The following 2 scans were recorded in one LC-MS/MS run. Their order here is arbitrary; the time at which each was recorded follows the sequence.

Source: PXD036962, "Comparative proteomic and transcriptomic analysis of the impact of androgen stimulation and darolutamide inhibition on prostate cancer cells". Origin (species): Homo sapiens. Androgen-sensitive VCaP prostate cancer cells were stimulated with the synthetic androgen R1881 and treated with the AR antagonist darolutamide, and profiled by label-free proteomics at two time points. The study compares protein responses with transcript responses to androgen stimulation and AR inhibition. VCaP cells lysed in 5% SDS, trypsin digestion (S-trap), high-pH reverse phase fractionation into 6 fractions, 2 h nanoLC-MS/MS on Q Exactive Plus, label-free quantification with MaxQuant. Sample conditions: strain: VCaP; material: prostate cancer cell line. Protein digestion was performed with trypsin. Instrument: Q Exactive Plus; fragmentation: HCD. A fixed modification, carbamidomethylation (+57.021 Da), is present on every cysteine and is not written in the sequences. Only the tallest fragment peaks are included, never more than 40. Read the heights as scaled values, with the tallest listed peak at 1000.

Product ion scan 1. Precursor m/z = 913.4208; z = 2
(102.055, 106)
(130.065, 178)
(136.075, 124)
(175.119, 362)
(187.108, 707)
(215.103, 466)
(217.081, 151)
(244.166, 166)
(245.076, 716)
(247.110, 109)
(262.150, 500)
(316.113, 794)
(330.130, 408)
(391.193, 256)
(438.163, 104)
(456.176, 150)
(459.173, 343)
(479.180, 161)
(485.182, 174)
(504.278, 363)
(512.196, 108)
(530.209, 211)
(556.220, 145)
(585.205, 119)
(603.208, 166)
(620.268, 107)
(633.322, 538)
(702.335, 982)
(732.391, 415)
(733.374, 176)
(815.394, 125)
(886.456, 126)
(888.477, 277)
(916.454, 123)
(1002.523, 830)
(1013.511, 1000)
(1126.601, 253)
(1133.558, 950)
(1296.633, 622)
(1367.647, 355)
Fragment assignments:
175.12  y1
262.15  y2
391.19  y3
504.28  y4
633.32  y5
732.39  y6
888.48  y7
1002.52  y8
1133.56  y9
1296.63  y10
1367.65  y11
215.10  b2
330.13  b3
459.17  b4
530.21  b5
512.20  b5-18
187.11  a2
217.08  internal-ES
245.08  internal-DE
316.11  internal-DEA
479.18  internal-DEAY
102.06  E immonium
136.08  Y immonium
Plausible peptides:
* DVDEAYMNK[+27.9949]VELESR (prob. 90%)
RT (min): 63.5

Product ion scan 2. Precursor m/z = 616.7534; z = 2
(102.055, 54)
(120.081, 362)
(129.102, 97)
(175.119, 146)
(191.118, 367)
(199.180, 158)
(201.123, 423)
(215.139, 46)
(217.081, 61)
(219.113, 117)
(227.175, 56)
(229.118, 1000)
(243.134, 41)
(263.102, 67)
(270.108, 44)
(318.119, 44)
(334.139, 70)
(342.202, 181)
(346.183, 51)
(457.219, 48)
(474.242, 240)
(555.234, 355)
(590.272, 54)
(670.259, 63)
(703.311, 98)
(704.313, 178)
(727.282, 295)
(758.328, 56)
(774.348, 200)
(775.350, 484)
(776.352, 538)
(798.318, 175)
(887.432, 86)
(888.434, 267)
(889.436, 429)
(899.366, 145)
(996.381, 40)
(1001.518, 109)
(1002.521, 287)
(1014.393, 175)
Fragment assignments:
175.12  y1
555.23  y4
670.26  y5
727.28  y6
798.32  y7
899.37  y8
1014.39  y9
219.11  b2
334.14  b3
318.12  y2-17
996.38  y9-18
191.12  a2
120.08  F immonium
Plausible peptides:
* AFDTAGN[+0.9840]GYCR (prob. 99%)
RT (min): 34.7